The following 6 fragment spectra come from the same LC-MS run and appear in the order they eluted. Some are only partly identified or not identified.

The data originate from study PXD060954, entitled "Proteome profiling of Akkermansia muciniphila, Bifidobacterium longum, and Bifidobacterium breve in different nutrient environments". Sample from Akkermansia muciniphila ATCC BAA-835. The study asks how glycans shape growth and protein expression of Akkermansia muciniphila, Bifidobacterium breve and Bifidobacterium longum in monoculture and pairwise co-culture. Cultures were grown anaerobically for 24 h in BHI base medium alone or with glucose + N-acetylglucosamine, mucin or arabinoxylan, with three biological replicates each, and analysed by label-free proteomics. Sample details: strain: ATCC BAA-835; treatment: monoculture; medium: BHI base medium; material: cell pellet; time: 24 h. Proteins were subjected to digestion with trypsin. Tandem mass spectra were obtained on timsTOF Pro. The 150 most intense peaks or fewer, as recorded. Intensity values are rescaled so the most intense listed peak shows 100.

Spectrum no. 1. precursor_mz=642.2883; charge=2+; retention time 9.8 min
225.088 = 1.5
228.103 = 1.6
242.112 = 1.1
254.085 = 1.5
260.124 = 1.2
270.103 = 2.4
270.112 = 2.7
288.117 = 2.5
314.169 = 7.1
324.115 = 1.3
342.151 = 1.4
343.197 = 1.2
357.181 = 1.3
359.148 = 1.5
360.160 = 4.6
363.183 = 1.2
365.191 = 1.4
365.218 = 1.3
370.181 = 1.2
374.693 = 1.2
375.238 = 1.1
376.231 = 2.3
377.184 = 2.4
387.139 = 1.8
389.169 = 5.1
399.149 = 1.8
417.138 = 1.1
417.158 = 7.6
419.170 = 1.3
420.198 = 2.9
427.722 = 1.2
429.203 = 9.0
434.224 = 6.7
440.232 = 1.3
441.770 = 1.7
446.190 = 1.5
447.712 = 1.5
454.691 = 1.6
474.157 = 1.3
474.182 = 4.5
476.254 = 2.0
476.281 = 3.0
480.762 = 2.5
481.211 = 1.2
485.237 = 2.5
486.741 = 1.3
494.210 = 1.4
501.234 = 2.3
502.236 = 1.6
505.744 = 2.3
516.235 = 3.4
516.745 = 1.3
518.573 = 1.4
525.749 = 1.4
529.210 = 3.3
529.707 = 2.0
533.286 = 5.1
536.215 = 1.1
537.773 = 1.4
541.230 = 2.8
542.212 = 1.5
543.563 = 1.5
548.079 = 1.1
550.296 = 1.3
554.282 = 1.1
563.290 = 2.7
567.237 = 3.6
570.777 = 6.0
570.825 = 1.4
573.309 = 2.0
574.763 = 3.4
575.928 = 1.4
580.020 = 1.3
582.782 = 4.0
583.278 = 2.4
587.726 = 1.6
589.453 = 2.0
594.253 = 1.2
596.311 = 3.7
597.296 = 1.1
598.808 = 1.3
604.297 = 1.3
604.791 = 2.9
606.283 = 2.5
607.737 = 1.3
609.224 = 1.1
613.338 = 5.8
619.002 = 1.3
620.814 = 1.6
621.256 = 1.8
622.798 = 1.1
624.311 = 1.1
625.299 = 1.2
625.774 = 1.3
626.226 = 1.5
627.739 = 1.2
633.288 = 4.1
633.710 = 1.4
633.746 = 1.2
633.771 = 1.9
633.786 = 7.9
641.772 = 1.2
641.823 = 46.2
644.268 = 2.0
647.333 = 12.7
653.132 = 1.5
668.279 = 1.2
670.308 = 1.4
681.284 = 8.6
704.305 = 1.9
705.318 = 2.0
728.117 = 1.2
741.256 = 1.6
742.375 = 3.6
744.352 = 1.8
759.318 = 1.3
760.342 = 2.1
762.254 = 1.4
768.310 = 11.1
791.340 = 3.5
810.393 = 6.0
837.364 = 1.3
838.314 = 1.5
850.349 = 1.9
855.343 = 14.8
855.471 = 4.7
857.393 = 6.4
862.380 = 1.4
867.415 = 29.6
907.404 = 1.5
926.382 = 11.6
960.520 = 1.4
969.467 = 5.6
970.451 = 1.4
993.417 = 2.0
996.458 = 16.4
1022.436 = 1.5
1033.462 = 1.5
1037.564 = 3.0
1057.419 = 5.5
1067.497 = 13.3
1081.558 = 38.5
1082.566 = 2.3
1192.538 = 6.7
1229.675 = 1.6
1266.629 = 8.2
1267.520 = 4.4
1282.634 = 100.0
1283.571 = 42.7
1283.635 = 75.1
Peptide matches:
#1 N(deam)TAEGYNVATDK - 0.98
Calculated mass: 1282.5677 Da; Precursor error: -4.4 ppm; Share of listed intensity explained: 22%; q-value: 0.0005
Assigned peaks:
a3	260.124
b3-H2O	270.103
b3	288.117
y3	363.183
b4-H2O	399.149
b4	417.158
y4	434.224
b5	474.182
y5	533.286
p-H2O^2+	633.288
p-NH3^2+	633.771
y6	647.333
y7	810.393
b8	850.349
y8	867.415
y9	996.458
b10	1022.436
y10	1067.497
p	1283.571

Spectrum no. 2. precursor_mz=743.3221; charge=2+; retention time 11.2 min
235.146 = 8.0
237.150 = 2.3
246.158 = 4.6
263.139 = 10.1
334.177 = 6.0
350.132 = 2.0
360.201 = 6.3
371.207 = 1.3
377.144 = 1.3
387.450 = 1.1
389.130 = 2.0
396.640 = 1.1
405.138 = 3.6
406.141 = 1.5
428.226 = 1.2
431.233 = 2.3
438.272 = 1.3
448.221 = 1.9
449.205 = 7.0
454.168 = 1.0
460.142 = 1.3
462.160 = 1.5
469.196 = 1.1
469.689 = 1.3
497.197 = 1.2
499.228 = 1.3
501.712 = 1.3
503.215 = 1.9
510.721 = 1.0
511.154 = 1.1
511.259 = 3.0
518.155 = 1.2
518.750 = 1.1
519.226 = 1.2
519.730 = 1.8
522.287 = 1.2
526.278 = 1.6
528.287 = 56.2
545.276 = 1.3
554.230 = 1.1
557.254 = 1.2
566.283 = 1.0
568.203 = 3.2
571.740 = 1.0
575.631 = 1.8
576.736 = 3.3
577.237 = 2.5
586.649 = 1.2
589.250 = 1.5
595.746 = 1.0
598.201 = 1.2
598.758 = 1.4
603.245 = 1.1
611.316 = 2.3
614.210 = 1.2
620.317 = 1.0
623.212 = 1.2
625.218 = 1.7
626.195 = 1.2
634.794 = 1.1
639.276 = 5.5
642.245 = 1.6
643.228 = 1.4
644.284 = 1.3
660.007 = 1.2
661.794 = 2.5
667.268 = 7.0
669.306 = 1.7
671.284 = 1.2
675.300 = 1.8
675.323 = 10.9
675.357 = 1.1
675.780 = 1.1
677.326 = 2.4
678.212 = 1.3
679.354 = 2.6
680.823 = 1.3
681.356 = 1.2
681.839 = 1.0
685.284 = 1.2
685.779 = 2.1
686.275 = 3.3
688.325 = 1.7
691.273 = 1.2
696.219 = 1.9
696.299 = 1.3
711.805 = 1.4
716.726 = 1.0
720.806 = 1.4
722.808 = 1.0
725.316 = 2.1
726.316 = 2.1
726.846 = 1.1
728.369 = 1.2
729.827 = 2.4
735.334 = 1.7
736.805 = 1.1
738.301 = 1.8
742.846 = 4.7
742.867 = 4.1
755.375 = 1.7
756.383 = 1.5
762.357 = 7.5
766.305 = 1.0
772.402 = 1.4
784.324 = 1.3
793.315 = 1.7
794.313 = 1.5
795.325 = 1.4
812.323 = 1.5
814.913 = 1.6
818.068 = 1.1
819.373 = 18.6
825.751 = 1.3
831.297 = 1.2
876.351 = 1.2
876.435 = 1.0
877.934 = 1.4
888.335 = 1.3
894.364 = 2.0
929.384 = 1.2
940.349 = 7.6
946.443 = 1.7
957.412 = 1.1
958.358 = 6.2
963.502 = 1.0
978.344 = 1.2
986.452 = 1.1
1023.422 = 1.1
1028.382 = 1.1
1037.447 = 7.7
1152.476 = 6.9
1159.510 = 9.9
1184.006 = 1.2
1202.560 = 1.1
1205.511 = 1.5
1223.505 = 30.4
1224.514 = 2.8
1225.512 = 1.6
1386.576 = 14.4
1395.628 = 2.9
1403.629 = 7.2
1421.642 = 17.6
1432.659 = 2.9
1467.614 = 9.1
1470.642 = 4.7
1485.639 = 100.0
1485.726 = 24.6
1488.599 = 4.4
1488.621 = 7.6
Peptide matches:
#1 VYADW(diox)GSM(ox)PANAR - 0.90
Calculated mass: 1484.6354 Da; Precursor error: -3.9 ppm; Share of listed intensity explained: 62%; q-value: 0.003
Assigned peaks:
a2	235.146
y2	246.158
b2	263.139
b3	334.177
int YAD	350.132
y3	360.201
int ADW(diox)	405.138
int ADW(diox) isotope	406.141
y4	431.233
b4	449.205
int ADW(diox)G	462.160
y9-NH3^2+	510.721
y5-NH3	511.259
y9^2+	519.226
y5	528.287
int YADW(diox)	568.203
y10^2+	576.736
y10^2+ isotope	577.237
y11-H2O^2+	603.245
a5	639.276
b5	667.268
y6	675.323
y12-NH3^2+	685.284
y8-CH4SO	755.375
y8-CH4SO isotope	756.383
y7	762.357
b7-H2O	793.315
b7-H2O isotope	794.313
y8	819.373
b8-CH4SO	894.364
b8-H2O	940.349
b8	958.358
y9	1037.447
y10	1152.476
y11-CH4SO	1159.510
y11-H2O	1205.511
y11	1223.505
y11 isotope	1224.514
y11 2nd isotope	1225.512
y12	1386.576
p	1485.639

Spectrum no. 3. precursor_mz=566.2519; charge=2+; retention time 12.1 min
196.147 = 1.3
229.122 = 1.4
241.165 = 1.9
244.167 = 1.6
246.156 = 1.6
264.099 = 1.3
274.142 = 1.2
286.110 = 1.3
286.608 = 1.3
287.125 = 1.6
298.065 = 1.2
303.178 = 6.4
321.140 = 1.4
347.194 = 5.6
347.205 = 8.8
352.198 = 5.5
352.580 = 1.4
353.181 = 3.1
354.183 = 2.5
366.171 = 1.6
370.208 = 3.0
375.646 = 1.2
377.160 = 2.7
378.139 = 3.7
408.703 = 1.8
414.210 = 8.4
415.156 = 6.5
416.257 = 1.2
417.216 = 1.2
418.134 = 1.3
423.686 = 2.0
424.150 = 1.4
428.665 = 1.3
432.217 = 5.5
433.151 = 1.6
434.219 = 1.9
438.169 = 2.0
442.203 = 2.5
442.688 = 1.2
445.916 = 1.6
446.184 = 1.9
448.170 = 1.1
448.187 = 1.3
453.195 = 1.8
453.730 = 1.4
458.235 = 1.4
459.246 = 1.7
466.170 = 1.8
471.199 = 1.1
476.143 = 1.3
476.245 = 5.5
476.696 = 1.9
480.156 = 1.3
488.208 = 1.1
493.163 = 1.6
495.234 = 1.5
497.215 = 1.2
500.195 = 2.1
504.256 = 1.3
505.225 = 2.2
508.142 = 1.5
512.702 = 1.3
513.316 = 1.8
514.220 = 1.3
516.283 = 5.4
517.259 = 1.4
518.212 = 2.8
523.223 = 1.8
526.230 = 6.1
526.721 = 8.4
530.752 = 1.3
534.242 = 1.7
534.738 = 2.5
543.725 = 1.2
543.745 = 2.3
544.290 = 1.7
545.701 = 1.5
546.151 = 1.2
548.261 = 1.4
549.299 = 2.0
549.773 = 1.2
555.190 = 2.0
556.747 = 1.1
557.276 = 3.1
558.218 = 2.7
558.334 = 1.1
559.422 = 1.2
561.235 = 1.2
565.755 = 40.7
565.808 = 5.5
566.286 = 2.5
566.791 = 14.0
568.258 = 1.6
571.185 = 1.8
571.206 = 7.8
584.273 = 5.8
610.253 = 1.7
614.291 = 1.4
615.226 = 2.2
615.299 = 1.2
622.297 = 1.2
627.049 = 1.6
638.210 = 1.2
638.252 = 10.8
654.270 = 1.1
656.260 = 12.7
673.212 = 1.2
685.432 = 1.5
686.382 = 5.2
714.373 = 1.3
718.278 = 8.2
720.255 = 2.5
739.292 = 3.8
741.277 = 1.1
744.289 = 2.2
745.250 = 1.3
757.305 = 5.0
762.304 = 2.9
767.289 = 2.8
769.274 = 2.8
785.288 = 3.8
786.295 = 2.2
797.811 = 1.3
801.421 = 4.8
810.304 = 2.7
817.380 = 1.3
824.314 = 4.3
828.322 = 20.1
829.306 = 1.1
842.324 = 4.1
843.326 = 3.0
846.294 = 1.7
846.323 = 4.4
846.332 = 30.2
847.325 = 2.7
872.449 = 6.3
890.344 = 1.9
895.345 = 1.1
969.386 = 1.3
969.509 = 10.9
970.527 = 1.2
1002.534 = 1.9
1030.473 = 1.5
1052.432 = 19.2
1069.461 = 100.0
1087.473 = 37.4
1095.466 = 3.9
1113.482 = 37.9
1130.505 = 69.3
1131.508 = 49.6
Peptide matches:
#1 QIQFDETAR and an aluminium ion in place of three protons (+23.958 Da), position not fixed by the fragments - 0.40
Assigned peaks:
y2	246.156
y3	347.205
b3-H2O	352.198
b3-NH3	353.181
b3	370.208
y4-H2O	458.235
y4	476.245
y5	615.226
b5-H2O	638.252
b5	656.260
y6-H2O	744.289
a6	757.305
y6	762.304
b6-H2O	767.289
b6	785.288
b6 isotope	786.295
y7	890.344

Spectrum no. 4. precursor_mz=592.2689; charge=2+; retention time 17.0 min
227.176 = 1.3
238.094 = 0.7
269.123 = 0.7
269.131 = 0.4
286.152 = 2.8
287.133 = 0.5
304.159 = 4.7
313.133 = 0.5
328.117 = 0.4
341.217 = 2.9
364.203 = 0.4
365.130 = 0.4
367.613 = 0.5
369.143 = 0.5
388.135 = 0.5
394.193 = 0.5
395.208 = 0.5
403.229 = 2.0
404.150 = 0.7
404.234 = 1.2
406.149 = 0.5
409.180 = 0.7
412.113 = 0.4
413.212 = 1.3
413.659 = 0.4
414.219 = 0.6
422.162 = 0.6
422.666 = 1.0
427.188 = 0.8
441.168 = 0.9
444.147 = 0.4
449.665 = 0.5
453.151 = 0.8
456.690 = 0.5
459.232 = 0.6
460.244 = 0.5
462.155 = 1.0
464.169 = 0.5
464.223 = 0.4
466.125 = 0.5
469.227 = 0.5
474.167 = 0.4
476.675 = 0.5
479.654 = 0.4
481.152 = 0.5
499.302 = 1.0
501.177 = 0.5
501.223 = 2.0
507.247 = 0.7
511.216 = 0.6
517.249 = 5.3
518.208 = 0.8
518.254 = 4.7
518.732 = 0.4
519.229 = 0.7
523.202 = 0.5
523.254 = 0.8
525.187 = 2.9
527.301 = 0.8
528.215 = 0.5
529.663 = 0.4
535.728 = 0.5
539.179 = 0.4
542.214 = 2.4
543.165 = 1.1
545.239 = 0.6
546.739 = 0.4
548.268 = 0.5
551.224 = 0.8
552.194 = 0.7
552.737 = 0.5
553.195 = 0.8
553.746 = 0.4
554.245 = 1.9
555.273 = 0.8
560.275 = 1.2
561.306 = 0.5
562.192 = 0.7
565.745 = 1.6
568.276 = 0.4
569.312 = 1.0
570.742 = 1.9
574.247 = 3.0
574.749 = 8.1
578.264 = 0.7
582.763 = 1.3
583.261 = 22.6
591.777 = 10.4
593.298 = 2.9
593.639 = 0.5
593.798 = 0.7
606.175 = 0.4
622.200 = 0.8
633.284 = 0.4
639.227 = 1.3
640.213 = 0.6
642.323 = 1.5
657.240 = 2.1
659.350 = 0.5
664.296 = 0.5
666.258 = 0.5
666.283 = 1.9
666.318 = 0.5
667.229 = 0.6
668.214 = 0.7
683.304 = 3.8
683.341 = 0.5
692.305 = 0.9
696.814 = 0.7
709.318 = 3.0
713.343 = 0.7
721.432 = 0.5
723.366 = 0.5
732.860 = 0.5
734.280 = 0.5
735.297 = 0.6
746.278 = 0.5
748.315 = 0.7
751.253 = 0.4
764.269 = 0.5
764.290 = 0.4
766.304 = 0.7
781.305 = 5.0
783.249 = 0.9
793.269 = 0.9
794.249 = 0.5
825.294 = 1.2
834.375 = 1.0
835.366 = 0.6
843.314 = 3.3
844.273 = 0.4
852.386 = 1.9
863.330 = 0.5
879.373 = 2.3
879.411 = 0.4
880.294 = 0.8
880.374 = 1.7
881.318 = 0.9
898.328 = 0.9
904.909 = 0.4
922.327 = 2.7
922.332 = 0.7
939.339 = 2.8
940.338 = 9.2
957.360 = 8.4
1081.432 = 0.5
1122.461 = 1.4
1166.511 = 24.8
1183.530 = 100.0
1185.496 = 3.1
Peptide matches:
#1 LINWDDVER and an aluminium ion in place of three protons (+23.958 Da), position not fixed by the fragments - 0.90
Assigned peaks:
b2	227.176
y2-H2O	286.152
y2-NH3	287.133
y2	304.159
b3	341.217
y3	403.229
y6^2+	422.162
a4	499.302
y4-NH3	525.187
b4	527.301
y8^2+	535.728
y4	542.214
p-H2O^2+	583.261
y5-H2O	639.227
y5-NH3	640.213
b5	642.323
y5	657.240
b6	781.305
y6	843.314
y7-NH3	940.338
y7	957.360
p	1183.530

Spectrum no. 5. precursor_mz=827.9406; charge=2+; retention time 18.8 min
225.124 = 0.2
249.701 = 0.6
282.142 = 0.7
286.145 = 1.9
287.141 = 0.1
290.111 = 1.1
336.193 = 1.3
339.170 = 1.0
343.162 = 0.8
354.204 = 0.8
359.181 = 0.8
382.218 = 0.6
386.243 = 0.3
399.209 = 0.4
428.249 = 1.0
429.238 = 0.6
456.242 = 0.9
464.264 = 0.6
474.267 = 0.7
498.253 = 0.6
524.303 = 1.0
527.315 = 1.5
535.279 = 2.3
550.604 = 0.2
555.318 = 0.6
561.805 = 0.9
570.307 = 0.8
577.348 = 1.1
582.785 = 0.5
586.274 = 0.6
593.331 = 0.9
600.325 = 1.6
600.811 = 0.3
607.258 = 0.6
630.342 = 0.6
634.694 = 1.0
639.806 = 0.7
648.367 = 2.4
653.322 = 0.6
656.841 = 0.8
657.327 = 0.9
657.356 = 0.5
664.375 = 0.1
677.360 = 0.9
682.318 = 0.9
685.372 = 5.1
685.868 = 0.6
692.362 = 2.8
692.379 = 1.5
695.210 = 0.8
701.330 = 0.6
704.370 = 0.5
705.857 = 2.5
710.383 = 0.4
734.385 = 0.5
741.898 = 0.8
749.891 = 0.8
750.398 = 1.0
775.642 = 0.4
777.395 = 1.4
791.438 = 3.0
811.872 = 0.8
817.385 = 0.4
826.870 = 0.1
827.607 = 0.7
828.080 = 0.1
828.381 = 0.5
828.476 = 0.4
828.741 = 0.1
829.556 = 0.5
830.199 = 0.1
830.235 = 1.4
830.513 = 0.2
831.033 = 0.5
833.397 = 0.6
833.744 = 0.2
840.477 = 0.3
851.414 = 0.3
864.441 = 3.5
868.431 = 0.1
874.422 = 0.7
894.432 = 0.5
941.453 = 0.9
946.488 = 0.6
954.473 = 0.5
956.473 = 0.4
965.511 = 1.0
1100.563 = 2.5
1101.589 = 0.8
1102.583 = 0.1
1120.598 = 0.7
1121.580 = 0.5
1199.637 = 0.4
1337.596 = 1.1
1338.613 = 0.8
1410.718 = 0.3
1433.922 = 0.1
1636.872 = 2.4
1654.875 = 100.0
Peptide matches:
#1 GVEGLVHVSELSW(ox)VK - 0.70
Assigned peaks:
b3	286.145
b4	343.162
a5	428.249
b5	456.242
a6	527.315
y4	535.279
b6	555.318
y10^2+	600.325
y5	648.367
a7	664.375
y12^2+	685.372
y12^2+ isotope	685.868
b7	692.379
y13^2+	749.891
y13^2+ isotope	750.398
y6	777.395
b8	791.438
y7	864.441
y8-NH3	946.488
y9	1100.563
b11	1120.598
y10	1199.637
p	1654.875

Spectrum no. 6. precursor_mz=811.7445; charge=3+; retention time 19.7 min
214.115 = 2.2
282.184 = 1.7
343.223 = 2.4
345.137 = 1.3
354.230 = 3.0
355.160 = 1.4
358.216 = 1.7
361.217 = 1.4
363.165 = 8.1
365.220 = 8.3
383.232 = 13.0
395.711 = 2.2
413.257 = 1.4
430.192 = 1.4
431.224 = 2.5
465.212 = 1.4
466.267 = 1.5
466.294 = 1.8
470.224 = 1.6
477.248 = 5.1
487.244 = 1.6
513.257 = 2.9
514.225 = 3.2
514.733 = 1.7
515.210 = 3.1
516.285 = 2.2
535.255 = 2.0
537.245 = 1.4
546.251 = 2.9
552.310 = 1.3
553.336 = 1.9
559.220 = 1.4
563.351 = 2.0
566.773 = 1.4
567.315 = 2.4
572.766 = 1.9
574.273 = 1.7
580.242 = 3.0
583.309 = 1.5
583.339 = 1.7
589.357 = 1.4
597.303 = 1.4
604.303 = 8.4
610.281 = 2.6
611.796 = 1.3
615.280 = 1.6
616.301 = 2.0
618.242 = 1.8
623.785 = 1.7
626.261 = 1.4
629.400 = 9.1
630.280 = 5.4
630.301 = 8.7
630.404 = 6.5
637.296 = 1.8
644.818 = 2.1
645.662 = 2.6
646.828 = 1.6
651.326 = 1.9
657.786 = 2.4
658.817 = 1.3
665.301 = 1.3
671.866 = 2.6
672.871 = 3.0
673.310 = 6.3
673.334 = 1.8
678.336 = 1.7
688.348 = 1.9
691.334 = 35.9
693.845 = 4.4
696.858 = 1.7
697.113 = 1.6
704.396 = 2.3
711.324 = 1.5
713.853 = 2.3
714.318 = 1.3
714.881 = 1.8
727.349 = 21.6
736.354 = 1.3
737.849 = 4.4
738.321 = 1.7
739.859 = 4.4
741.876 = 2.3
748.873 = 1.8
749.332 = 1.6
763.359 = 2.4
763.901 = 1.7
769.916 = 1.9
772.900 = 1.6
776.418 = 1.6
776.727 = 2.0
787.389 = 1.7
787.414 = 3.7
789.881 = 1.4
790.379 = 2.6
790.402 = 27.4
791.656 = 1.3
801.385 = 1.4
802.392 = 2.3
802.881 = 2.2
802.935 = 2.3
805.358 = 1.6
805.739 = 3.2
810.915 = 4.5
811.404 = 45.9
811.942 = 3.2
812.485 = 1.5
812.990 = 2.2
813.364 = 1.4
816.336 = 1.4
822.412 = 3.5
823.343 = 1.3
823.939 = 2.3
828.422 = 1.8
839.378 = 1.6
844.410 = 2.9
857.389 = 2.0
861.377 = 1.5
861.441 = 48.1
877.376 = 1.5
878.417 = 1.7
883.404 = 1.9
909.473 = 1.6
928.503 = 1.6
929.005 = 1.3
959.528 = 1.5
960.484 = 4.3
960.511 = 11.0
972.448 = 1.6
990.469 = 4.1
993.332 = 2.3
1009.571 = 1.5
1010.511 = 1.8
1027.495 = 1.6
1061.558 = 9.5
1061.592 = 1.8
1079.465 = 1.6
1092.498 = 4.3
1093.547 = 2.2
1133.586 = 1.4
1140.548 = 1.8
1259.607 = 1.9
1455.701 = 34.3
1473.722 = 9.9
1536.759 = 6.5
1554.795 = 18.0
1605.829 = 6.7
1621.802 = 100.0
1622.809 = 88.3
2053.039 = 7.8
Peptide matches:
#1 AYQT(-h2o)DGGTTITPALTVAVSQDVSR - 0.10
#2 AYQTDGGTT(-h2o)ITPALTVAVSQDVSR - 0.10
#3 AYQTDGGT(-h2o)TITPALTVAVSQDVSR - 0.10
#4 AYQTD(-h2o)GGTTITPALTVAVSQDVSR - 0.05
The fragments leave the site open.
Assigned peaks (top candidate):
y3	361.217
b3	363.165
y7^2+	395.711
int VSQD	430.192
y8^2+	431.224
int PALTVA	553.336
y5	604.303
b6	618.242
y13^2+	671.866
y6-H2O	673.334
y6	691.334
y15-H2O^2+	769.916
y7	790.402
p-H2O^3+	805.739
y8-NH3	844.410
y8	861.441
b9	877.376
y19-NH3^2+	928.503
y19-NH3^2+ isotope	929.005
y9	960.511
b10-H2O	972.448
y10	1061.558
b13	1259.607
b15-H2O	1455.701
b15	1473.722
b16-H2O	1554.795
y21-H2O	2053.039